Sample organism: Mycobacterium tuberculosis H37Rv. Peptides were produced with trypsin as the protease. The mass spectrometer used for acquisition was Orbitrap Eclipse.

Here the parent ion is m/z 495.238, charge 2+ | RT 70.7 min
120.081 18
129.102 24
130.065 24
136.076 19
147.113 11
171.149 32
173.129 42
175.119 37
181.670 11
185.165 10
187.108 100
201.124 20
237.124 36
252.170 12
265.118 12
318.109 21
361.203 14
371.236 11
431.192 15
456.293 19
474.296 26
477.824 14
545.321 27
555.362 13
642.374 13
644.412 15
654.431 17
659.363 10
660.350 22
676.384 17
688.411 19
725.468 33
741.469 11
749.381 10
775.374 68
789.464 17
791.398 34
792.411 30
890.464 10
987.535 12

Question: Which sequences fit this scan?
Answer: DVDDALWR
Match probability: 99%
Other candidates: nothing close

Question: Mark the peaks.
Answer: y1 175.119, y2 361.203, y4 545.321, y5 660.350, y6 775.374, a2 187.108

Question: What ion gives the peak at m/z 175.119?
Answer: Ion y1 is the peak at m/z 175.119: the last residue (R), charge 1+.

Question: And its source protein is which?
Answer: Conserved alanine and arginine rich protein (Rv2731, I6XF60), residues 290 to 297.

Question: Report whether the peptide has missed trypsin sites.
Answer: There are none.

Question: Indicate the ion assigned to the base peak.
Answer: m/z 187.108 corresponds to a2, i.e. the first 2 residues (DV), charge 1+, minus CO.